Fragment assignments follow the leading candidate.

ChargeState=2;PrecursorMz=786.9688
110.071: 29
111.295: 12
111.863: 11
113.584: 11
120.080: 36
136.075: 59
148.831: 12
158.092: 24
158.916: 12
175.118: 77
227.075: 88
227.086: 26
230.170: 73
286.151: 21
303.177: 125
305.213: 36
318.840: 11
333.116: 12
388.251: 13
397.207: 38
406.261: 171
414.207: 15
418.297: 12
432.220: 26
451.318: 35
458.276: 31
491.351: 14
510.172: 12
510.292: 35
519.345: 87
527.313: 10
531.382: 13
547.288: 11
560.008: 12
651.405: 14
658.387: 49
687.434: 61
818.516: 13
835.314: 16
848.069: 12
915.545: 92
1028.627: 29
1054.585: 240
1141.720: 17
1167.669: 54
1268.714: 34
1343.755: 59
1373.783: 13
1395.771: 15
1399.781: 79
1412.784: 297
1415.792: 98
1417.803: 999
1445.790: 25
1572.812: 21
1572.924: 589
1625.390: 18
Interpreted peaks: 175.118: y1 +R | 303.177: y2 +Q | 432.220: y3 +E | 658.387: y5 +IL | 1054.585: y9 | 1167.669: y10 +L | 406.261: b1 +[+304.2071]-T | 519.345: b2 +L | 687.434: b4 +PA | 915.545: b6 +VE | 1028.627: b7 +I | 1141.720: b8 +L | 158.092: y1-NH3 | 286.151: y2-NH3 | 414.207: y3-H2O | 491.351: a2 | 1572.924: precursor | 397.207: PAVE internal | 510.292: PAVEI internal | 305.213: whole tag
What it could be:
#1 [+304.2071]-TLPAVEILEQR	confident, 99%
Mods: a TMTpro tag on the N-terminus; Calculated mass: 1571.9207 Da; Matched intensity: 44%; Cleavages seen: 8 of 10; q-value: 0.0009; Neutral mass: 1571.923 Da; Order not shown by the fragments: P3-A4, V5-E6

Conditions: Cleaved with trypsin. Data acquired on Orbitrap Exploris 480. Fragment m/z values are singly charged equivalents where a charge could be assigned, and as recorded otherwise.